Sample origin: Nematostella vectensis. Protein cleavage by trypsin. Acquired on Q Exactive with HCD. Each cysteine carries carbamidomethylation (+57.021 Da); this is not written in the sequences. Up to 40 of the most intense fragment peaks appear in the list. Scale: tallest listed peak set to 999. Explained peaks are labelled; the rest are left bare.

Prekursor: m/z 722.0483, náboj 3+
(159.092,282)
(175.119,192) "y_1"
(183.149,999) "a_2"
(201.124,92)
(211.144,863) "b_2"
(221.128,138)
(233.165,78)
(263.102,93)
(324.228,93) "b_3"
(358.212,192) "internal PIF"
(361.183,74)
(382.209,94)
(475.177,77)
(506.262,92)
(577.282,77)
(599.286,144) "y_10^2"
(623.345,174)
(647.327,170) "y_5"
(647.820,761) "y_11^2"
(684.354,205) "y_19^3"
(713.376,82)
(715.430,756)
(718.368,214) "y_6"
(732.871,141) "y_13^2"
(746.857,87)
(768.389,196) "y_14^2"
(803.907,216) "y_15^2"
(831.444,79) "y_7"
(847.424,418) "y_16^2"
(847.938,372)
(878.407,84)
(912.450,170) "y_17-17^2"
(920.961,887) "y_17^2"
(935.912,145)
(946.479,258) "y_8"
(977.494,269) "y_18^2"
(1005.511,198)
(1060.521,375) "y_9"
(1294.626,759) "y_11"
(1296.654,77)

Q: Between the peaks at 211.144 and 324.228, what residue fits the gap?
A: gap=113.084; residue=leucine or isoleucine (L/I); residue mass=113.084

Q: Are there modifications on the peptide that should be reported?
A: No, none.

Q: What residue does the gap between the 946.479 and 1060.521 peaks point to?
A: Gap 114.042: asparagine (N), residue mass 114.043.

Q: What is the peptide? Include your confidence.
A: {"IPIFSAAGLPHNDIAAQICR": "99%"}